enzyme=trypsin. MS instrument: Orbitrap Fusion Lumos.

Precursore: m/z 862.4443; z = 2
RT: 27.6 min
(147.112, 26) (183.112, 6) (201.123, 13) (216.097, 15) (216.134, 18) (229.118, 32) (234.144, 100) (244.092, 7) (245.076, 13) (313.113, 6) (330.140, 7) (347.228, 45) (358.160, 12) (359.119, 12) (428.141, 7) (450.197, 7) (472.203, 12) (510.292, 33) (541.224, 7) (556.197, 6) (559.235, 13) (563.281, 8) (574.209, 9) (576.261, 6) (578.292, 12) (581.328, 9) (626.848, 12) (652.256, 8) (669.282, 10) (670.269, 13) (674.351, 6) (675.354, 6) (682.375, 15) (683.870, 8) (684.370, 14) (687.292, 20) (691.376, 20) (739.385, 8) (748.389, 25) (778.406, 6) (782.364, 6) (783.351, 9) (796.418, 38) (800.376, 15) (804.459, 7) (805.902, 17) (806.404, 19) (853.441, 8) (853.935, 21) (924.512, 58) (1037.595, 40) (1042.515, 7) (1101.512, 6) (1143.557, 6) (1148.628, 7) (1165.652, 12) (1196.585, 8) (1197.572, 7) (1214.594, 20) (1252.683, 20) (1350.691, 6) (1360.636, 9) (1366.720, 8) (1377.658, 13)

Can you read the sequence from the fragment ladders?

At charge 2+, a precursor m/z of 862.4443 gives a neutral mass of 1722.874 Da.

Here is the y series, read from the C-terminus and starting from water plus a proton (19.018):
y1 147.112: +128.094 = K
y2 234.144: +87.032 = S
y3 347.228: +113.084 = L/I
y4 510.292: +163.064 = Y
y5 581.328: +71.036 = A
y6 682.375: +101.047 = T
y7 796.418: +114.043 = N
y8 924.512: +128.094 = K
y9 1037.595: +113.083 = L/I
y10 1165.652: +128.057 = Q
y11 1252.683: +87.031 = S
y12 1366.720: +114.037 = N
From the final y ion to the full peptide (MH+): 357.16 = an unassigned stretch

Take a proton (1.007) as the start and read the b series from the N-terminus:
b2 229.118: +228.111 = possibly D + L/I, or E + V, or M + P (order not shown)
b3 358.160: +129.042 = E
b4 472.203: +114.043 = N
b5 559.235: +87.032 = S
b6 687.292: +128.057 = Q
b7 800.376: +113.084 = L/I
b9 1042.515: +242.139 = possibly E + L/I, or K + N (order not shown)
b10 1143.557: +101.042 = T
b11 1214.594: +71.037 = A
b12 1377.658: +163.064 = Y
Interval from the last b ion to the full peptide (MH+ less H2O): 328.21 = an unassigned stretch

These steps get as far as [228.111]ENSQLKNTAYLSK, leaving the gaps open. Each L may be isoleucine.

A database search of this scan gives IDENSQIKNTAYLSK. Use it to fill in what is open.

228.111 Da is ID, whose residues add up to 228.111.
Calculated mass 1722.879 Da; observed 1722.874 Da.

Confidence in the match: secure
Fragment assignments: y1 = 147.112 | a2 = 201.123 | int SQ = 216.097 | y2-H2O = 216.134 | b2 = 229.118 | y2 = 234.144 | int EN = 244.092 | int DE = 245.076 | int NSQ = 330.140 | y3 = 347.228 | b3 = 358.160 | int DEN = 359.119 | int NTAY = 450.197 | b4 = 472.203 | y4 = 510.292 | b5-H2O = 541.224 | b5 = 559.235 | b10-H2O++ = 563.281 | y5 = 581.328 | y11++ = 626.848 | b6-H2O = 669.282 | b6-NH3 = 670.269 | y12-NH3++ = 675.354 | y6 = 682.375 | y12++ = 683.870 | b6 = 687.292 | y13-H2O++ = 739.385 | y13++ = 748.389 | y7-H2O = 778.406 | b7-H2O = 782.364 | b7-NH3 = 783.351 | y7 = 796.418 | b7 = 800.376 | y14++ = 805.902 | y14++ 13C = 806.404 | prec-H2O++ = 853.441 | prec-NH3++ = 853.935 | y8 = 924.512 | y9 = 1037.595 | b9 = 1042.515 | b10 = 1143.557 | y10-NH3 = 1148.628 | y10 = 1165.652 | b11-H2O = 1196.585 | b11-NH3 = 1197.572 | b11 = 1214.594 | y11 = 1252.683 | b12-NH3 = 1360.636 | y12 = 1366.720 | b12 = 1377.658